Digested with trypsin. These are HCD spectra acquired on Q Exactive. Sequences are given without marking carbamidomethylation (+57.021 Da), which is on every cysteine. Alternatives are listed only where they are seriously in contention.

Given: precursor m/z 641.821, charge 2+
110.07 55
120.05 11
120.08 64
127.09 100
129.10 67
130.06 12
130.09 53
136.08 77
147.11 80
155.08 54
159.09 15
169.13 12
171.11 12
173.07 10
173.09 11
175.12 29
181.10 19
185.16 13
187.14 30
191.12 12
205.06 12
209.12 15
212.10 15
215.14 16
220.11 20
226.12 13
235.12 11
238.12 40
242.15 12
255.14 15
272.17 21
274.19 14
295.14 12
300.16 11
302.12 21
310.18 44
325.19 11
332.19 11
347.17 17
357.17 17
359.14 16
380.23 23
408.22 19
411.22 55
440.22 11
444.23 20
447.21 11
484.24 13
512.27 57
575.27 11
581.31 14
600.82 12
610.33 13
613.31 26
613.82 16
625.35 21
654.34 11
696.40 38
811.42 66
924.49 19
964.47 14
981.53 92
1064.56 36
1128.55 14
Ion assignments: 127.09 is a2 | 129.10 is y1-H2O | 130.09 is y1-NH3 | 136.08 is immonium Y | 147.11 is y1 | 155.08 is b2 | 171.11 is internal GL | 187.14 is internal LT-CO | 205.06 is internal M[Oxidation]G | 215.14 is internal LT | 238.12 is b3-CH4SO | 295.14 is b4-CH4SO | 300.16 is internal LDA | 302.12 is b3 | 310.18 is y2 | 359.14 is b4 | 408.22 is b5-CH4SO | 411.22 is y3 | 512.27 is y4 | 613.31 is y11++ | 625.35 is y5 | 696.40 is y6 | 811.42 is y7 | 924.49 is y8 | 981.53 is y9 | 1064.56 is y10-CH4SO | 1128.55 is y10
Candidates:
1) GPM[Oxidation]GLDALTTYK, 0.99
Monoisotopic mass: 1281.6275 Da; Explained intensity: 64%; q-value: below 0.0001; Stretches of unproven order: none